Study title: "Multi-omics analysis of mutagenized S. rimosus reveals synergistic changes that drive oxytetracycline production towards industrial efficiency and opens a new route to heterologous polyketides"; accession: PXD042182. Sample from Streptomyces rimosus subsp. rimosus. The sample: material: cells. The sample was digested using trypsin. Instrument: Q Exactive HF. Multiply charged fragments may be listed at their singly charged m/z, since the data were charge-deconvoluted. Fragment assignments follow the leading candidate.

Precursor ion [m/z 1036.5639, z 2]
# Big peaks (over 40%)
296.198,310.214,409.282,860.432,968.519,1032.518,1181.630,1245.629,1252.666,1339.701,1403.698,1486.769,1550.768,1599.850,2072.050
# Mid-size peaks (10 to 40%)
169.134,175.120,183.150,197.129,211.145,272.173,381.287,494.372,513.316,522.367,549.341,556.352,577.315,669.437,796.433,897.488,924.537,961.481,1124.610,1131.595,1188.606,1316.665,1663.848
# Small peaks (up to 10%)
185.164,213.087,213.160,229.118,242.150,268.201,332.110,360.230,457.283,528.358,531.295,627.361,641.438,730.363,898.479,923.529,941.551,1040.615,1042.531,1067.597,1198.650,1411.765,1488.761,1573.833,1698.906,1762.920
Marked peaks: y1 at 175.120, y5 at 577.315, y8 at 860.432, y9 at 961.481, y10 at 1032.518, y11 at 1131.595, y12 at 1188.606, y13 at 1245.629, y14 at 1316.665, y15 at 1403.698, y16 at 1550.768, y17 at 1663.848, y18 at 1762.920, b2 at 211.145, b3 at 310.214, b4 at 409.282, b5 at 522.367, b6 at 669.437, b10 at 941.551, b11 at 1040.615, y5-64 at 513.316, y8-64 at 796.433, y10-64 at 968.519, y12-64 at 1124.610, y13-64 at 1181.630, y14-64 at 1252.666, y15-64 at 1339.701, y16-64 at 1486.769, y17-64 at 1599.850, a2 at 183.150, a4 at 381.287, a5 at 494.372, a6 at 641.438, int. PV-28 at 169.134, int. VL-28 at 185.164, int. PV at 197.129, int. VL at 213.160, int. PVV at 296.198, int. VLF at 360.230, int. PVVLF at 556.352
Top candidate: LPVVLFSAGGVATPADAALM(+15.99)R
Conf.: 99%
Formula: C93H154N24O27S | Calculated mass: 2071.1136 Da | Matched intensity: 87% | Cleavages seen: 14 of 20 | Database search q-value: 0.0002 | Protein: Pyridoxal 5'-phosphate synthase subunit PdxS (pdxS, A0ABY3ZAM8) | Location: 220-240 | Organism: Streptomyces rimosus